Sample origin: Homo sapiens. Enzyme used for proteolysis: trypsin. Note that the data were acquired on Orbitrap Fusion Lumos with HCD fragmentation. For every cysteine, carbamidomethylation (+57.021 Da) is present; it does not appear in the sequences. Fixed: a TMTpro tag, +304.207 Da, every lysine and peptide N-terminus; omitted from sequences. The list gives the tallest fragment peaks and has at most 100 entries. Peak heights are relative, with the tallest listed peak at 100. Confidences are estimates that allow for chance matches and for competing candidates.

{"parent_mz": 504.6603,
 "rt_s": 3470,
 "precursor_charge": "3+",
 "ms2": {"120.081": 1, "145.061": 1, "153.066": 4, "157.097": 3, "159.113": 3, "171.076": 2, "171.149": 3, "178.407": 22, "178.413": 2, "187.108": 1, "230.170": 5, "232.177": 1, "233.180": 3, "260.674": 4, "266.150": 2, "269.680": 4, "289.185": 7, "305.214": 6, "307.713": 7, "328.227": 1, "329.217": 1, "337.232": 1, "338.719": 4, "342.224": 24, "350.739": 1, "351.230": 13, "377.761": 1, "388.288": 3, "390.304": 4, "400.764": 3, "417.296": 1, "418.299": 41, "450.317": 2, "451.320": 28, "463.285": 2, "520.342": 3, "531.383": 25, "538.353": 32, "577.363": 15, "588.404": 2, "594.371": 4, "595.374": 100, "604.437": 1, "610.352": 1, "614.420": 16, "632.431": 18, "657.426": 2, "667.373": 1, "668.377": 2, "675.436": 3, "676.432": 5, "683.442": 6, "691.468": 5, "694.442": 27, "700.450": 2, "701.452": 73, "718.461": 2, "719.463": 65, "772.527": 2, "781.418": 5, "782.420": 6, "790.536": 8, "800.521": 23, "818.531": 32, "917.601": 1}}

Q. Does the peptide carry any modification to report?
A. No, nothing to report.

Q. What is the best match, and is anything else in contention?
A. ILTSVVGSK
Chance of being right: 0.99
Lower-ranked matches: none

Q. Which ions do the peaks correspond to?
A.
* 145.06 = internal GS
* 157.10 = internal VG
* 159.11 = internal SV-CO
* 187.11 = internal SV
* 260.67 = y(2)-H2O++
* 269.68 = y(2)++
* 289.19 = y(3)-H2O++
* 305.21 = tag ion
* 338.72 = y(4)-H2O++
* 390.30 = a(1)
* 418.30 = b(1)
* 451.32 = y(1)
* 520.34 = y(2)-H2O
* 531.38 = b(2)
* 538.35 = y(2)
* 577.36 = y(3)-H2O
* 595.37 = y(3)
* 604.44 = a(3)
* 614.42 = b(3)-H2O
* 632.43 = b(3)
* 676.43 = y(4)-H2O
* 691.47 = a(4)
* 694.44 = y(4)
* 701.45 = b(4)-H2O
* 719.46 = b(4)
* 790.54 = a(5)
* 800.52 = b(5)-H2O
* 818.53 = b(5)
* 917.60 = b(6)

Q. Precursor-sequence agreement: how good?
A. The calculated value is m/z 504.6599, and the resulting error is +0.7 ppm.